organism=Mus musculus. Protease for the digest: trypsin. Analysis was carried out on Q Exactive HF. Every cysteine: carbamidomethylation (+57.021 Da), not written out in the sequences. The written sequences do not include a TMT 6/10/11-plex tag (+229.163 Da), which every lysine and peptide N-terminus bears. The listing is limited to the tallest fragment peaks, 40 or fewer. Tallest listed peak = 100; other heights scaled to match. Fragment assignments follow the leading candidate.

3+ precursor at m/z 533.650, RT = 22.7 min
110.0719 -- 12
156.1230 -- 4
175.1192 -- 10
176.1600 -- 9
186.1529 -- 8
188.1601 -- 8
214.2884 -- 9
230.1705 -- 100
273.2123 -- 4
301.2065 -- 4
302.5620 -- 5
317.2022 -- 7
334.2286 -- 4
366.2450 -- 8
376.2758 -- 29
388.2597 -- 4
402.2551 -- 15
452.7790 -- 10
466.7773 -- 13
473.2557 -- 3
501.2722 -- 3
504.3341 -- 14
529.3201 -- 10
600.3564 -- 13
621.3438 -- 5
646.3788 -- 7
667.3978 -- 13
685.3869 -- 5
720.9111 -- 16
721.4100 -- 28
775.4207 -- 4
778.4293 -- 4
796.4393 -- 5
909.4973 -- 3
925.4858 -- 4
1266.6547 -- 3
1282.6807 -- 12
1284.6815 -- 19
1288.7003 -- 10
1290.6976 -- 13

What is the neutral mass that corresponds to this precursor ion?
The m/z less the proton mass (1.00728), all multiplied by 3, is 1597.928 Da.

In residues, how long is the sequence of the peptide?
The peptide is 7 residues long.

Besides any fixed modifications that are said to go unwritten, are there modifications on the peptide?
None.

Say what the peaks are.
y1	376.2758
y2	504.3341
y3	667.3978
y4	796.4393
y5	925.4858
b1	317.2022
b3 2+	402.2551
b4 2+	466.7773
y4-H2O	778.4293
whole tag	230.1705

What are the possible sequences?
SKEEYQK (99%)

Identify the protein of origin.
Mitochondrial peptide methionine sulfoxide reductase (Msra, Q9D6Y7), residues 173 to 179.

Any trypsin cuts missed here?
1 altogether: after K2.